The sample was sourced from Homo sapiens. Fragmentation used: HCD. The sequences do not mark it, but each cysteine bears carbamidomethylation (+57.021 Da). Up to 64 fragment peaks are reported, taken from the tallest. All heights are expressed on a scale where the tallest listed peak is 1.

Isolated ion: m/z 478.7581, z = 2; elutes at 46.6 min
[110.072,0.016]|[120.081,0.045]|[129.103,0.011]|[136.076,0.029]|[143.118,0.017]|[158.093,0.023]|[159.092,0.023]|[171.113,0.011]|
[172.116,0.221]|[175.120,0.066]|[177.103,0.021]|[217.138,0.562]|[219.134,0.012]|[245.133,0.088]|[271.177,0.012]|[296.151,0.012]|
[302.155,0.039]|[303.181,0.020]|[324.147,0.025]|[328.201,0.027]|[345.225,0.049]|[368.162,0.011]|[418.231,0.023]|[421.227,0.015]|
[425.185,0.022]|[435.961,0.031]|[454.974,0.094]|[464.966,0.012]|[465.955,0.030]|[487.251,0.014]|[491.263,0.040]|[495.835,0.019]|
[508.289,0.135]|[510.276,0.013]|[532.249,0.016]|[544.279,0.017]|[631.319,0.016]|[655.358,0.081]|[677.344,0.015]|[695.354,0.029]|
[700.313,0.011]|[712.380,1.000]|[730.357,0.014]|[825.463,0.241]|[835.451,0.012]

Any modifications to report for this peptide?
No modification to report.

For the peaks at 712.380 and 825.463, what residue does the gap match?
The residue matching the gap of 113.083 is leucine or isoleucine (L/I), residue mass 113.084.

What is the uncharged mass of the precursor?
955.502 Da, calculated as (m/z − 1.00728) × 2.

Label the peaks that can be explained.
{"120.081": "imm. F", "136.076": "imm. Y", "143.118": "internal LG-CO", "158.093": "y1-NH3", "171.113": "internal LG", "175.120": "y1", "217.138": "a2", "245.133": "b2", "271.177": "y2-NH3", "302.155": "b3", "328.201": "y3-NH3", "345.225": "y3", "368.162": "internal GFY", "425.185": "internal GFYG", "491.263": "y4-NH3", "508.289": "y4", "655.358": "y5", "695.354": "y6-NH3", "712.380": "y6", "825.463": "y7"}

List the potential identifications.
1. MLGFYGIR, 0.99

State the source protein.
Opioid growth factor receptor (OGFR, Q9NZT2), residues 174 to 181.

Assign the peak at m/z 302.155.
What appears at m/z 302.155 is b3, namely the first 3 residues (MLG), charge 1+.

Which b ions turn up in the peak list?
b2 and b3.